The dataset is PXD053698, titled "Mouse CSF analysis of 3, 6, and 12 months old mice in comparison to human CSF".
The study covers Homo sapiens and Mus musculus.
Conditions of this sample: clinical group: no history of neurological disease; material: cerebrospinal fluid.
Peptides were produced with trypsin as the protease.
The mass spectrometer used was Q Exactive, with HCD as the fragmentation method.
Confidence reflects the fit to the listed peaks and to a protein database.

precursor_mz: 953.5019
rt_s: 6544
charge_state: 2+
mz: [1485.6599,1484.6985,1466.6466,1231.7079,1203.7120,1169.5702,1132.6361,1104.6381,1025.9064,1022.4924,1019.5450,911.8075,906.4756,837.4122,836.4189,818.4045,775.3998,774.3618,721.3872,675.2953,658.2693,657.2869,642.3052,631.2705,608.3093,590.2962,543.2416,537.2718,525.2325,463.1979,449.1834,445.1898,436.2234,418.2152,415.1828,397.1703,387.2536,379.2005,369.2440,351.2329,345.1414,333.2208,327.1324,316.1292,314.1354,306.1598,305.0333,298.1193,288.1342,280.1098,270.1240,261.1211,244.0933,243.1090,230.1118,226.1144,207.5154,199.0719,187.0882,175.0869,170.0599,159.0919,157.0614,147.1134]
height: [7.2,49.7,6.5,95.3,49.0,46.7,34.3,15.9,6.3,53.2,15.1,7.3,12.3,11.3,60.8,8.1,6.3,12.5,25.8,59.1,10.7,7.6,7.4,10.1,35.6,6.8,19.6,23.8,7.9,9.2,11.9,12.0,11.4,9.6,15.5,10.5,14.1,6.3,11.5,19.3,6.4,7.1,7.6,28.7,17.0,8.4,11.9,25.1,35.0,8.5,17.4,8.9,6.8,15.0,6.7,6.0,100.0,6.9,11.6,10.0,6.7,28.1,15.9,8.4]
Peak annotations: 261.1211 is y2+, 675.2953 is y6+, 774.3618 is y7+, 418.2152 is b3+, 906.4756 is b7+, 1019.5450 is b8+, 1132.6361 is b9+, 1231.7079 is b10+, 243.1090 is y2-H2O+, 244.0933 is y2-NH3+, 345.1414 is y3-NH3+, 657.2869 is y6-H2O+, 658.2693 is y6-NH3+, 1104.6381 is a9+, 1203.7120 is a10+, 314.1354 is int(PTD), 415.1828 is int(PTDT), 543.2416 is int(PTDTQ)
Call: FNRPFLMIIVPTDTQN
Conf.: 90%
Alternative assignments: -
Formula: C87H136N22O24S
Calculated monoisotopic mass: 1904.9819 Da
Intensity explained: 33%
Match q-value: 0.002
Protein match: Alpha-1-antichymotrypsin (SERPINA3, P01011)
Organism: Homo sapiens
Observed mass: 1904.989 Da
Order not fixed by the main ion series: F1-R3, P4-M7, P11-T14, Q15-N16